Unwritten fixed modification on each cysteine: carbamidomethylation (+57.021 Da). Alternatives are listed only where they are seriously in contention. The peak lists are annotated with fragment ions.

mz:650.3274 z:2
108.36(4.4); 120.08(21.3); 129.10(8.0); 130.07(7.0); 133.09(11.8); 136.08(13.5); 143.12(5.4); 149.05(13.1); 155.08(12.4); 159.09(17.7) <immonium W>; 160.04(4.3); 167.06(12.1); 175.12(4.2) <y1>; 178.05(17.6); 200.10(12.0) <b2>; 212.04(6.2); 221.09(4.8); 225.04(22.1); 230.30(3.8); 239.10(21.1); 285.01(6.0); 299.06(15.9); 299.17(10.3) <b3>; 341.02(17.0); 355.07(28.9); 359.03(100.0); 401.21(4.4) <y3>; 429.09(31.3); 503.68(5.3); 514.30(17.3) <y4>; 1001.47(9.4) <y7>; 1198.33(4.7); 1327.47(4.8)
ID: QAVWWDLPER [near certain, 99%]
Molecular formula: C61H86N16O16; Monoisotopic mass: 1298.6408 Da; Matched intensity: 16%; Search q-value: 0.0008; Order not fixed by the main ion series: Q1-A2, W4-D6, P8-E9

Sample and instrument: Protease used: trypsin. Note that the instrument was Orbitrap Fusion. The peak lists were processed by MaxQuant, which moves fragments of known charge to their 1+ m/z.